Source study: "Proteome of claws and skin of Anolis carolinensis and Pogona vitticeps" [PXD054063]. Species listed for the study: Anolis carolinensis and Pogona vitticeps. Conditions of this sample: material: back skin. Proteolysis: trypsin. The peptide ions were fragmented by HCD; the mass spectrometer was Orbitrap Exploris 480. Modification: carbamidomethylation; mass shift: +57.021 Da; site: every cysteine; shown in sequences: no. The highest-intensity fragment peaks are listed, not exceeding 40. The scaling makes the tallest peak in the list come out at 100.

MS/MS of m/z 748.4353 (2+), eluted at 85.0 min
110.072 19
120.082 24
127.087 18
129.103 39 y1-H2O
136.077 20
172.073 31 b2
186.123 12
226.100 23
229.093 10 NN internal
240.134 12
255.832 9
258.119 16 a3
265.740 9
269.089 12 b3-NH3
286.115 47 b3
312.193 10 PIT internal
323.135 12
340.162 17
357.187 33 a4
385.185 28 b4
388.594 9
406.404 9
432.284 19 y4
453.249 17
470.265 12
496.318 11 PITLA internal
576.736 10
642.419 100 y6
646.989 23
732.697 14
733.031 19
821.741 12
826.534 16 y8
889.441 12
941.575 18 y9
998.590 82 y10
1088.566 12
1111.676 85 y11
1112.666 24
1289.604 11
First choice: GNNVLGDAIPITLAK, probability 0.99
Chemical formula: C66H114N18O21; Mass error: +10.3 ppm; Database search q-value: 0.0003; Protein: Nebulin isoform X1 (NEB, A0ABM5F1Q5); Position in protein: 1303-1317; Precursor neutral mass: 1494.856 Da; Order not fixed by the main ion series: G1-N2, A8-I9, P10-I11, T12-K15